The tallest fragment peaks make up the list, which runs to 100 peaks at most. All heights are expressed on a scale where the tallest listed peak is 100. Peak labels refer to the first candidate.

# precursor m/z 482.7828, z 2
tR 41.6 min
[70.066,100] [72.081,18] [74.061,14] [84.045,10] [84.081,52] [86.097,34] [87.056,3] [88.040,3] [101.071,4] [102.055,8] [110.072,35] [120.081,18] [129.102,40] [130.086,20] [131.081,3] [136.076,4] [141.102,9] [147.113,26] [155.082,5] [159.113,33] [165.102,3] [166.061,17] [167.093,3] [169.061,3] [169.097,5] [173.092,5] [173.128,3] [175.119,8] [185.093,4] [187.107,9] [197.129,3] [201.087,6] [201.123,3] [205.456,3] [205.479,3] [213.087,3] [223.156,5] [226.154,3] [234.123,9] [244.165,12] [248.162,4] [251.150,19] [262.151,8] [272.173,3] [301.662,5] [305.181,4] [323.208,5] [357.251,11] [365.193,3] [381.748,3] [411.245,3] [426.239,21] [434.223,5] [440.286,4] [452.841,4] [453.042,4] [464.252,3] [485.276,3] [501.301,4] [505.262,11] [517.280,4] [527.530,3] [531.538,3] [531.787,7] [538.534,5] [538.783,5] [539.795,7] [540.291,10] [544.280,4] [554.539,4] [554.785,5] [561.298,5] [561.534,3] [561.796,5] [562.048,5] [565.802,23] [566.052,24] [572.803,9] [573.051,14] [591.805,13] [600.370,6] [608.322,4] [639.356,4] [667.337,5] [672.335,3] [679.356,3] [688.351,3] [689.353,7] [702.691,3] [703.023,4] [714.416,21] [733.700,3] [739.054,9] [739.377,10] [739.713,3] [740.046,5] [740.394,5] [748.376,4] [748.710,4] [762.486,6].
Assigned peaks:
y1 +K	147.11
y3 +PL	357.25
y5 +GS	501.30
y6 +V	600.37
y7 +N	714.42
y8^2+ +H	426.24
b2 +IH	251.15
b3 +N	365.19
b6 +VGS	608.32
y1-H2O	129.10
y1-NH3	130.09
b7-NH3	688.35
a2	223.16
Imm-P	70.07
Imm-V	72.08
Imm-K-NH3	84.08
Imm-L/I	86.10
Imm-N	87.06
Imm-H	110.07
Proposed sequence: IHNVGSPLK (0.98)
Formula: C43H73N13O12
Monoisotopic mass: 963.5502 Da
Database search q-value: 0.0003
From protein: DNA mismatch repair protein Msh6 (MSH6, P52701)
Position in protein: 825-833
Neutral mass: 963.551 Da

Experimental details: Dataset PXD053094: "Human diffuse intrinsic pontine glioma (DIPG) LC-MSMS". Derived from Homo sapiens. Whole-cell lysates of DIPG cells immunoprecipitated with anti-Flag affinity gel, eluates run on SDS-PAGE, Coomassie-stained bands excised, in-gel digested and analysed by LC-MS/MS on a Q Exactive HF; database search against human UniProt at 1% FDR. Protease: trypsin. The peptide ions were fragmented by HCD; the mass spectrometer was Q Exactive HF.